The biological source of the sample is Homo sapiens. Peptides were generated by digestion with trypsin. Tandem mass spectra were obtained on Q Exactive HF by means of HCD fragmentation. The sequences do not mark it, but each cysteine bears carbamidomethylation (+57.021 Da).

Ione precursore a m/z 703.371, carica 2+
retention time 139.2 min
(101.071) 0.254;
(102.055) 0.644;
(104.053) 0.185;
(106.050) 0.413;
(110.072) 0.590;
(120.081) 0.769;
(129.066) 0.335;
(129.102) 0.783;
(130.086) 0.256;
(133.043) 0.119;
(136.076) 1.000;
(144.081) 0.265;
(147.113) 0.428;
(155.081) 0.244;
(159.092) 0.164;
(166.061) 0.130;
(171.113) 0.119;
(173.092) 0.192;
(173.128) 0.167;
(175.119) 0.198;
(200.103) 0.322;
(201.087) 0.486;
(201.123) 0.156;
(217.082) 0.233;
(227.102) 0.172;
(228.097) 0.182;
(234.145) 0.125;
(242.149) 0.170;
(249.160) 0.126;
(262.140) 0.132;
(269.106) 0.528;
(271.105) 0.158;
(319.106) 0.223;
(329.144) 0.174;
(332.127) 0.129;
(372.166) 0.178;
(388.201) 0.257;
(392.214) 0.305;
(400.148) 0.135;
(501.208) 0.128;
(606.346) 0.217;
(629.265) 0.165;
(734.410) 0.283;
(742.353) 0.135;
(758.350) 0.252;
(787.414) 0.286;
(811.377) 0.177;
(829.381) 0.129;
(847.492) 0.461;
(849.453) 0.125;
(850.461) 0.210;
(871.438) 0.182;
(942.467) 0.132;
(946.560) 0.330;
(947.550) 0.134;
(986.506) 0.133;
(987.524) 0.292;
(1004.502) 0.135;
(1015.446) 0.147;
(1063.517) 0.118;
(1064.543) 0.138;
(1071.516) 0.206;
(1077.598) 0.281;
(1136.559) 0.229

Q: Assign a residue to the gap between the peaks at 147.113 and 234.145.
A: The spacing of 87.032 matches serine (S), whose residue mass is 87.032.

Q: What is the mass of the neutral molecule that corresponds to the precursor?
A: Subtract 1.00728 from the m/z and multiply the result by 2: 1404.727 Da.

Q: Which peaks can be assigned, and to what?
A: y1 = 147.11 | y2 = 234.15 | y4 = 392.21 | y6 = 606.35 | y7 = 734.41 | y8 = 847.49 | y9 = 946.56 | y10 = 1077.60 | b2 = 129.07 | b3 = 200.10 | b4 = 329.14 | y1-H2O = 129.10 | y1-NH3 = 130.09 | a2 = 101.07 | internal AEM = 332.13 | immonium E = 102.06 | immonium M = 104.05

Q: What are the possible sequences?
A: GAAEMVLQTISASK (confidence 0.99)
Likely also present: KMGAPESGLAEYLFDKHTLGDSDNES, 4+, precursor 703.58. Ions: y1 = 106.05 | b4 = 388.20 | b8 = 758.35 | b9 = 871.44 | b10 = 942.47 | b11 = 1071.52